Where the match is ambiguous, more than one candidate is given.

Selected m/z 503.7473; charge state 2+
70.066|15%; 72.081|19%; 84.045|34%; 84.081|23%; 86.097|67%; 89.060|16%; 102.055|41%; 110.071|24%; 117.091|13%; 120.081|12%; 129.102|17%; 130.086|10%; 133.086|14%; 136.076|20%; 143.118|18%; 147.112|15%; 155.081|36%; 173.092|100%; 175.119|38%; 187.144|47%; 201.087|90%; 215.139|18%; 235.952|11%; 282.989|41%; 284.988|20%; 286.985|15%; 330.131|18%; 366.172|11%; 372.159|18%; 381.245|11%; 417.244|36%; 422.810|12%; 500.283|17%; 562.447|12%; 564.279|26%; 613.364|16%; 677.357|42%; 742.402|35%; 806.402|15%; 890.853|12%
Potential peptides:
1) AEEIM[Oxidation]LER (99%)
Chemical formula: C41H71N11O16S | Monoisotopic mass: 1005.4801 Da | Mass error: -0.0 ppm | Cleavages seen: 5 of 7 | Organism: Helicobacter pylori
Labelled peaks:
m/z 84.045: imm E-H2O
m/z 86.097: imm L/I
m/z 102.055: imm E
m/z 173.092: a2
m/z 175.119: y1
m/z 201.087: b2
m/z 330.131: b3
m/z 417.244: y3
m/z 500.283: y4-CH4SO
m/z 564.279: y4
m/z 613.364: y5-CH4SO
m/z 677.357: y5
m/z 742.402: y6-CH4SO
m/z 806.402: y6

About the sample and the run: Sample details: organism: Helicobacter pylori. The enzyme used for digestion was trypsin.